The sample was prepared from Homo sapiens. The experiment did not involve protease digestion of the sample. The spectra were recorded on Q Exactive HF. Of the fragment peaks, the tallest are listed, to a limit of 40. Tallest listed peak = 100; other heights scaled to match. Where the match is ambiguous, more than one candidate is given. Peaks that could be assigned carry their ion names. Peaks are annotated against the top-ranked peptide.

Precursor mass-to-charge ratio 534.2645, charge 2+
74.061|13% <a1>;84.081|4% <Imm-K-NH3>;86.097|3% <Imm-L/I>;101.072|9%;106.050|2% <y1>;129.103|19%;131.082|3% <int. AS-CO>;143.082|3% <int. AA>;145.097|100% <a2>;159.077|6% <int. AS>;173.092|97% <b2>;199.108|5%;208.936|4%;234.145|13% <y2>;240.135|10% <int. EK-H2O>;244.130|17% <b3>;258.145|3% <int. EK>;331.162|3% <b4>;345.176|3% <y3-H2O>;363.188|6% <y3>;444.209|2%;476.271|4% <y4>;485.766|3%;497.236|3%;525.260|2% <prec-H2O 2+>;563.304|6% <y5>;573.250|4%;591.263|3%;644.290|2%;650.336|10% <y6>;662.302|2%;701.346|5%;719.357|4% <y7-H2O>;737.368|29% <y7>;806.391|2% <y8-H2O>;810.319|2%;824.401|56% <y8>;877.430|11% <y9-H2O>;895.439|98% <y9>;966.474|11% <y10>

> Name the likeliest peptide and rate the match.
TAASSSSLEKS
Match confidence: firm
Next best: none

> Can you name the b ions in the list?
b2, b3 and b4.

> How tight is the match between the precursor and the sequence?
The expected m/z is 534.2644, making the error +0.2 ppm.

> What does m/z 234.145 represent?
For m/z 234.145, the assignment is y2: the last 2 residues (KS), charge 1+.